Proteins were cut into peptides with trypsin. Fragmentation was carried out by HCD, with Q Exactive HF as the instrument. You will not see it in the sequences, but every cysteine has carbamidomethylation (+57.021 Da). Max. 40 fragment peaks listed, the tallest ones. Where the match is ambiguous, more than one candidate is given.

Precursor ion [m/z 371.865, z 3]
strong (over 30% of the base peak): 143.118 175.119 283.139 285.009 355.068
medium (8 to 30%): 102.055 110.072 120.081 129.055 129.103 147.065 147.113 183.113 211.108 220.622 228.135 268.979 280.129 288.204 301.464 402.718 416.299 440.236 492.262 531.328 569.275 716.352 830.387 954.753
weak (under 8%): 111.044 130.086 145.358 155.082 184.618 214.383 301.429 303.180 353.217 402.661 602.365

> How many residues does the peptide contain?
It contains 9 residues.

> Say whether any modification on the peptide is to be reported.
No, none.

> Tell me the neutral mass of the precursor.
1112.573 Da, the result of (m/z minus 1.00728) times 3.

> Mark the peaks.
175.12 is y1 +R; 303.18 is y2 +Q; 440.24 is y3 +H; 220.62 is y3(2+); 569.28 is y4 +E; 716.35 is y5 +F; 830.39 is y6 +N; 143.12 is a2; 102.06 is imm(E); 110.07 is imm(H); 120.08 is imm(F)

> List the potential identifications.
  GLLNFEHQR (99%)

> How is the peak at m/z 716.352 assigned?
The m/z 716.352 peak is y5, meaning the last 5 residues (FEHQR), charge 1+.

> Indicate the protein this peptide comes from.
Neutral alpha-glucosidase AB (GANAB, P79403), residues 174 to 182 (not unique: other genes encoding it, 3).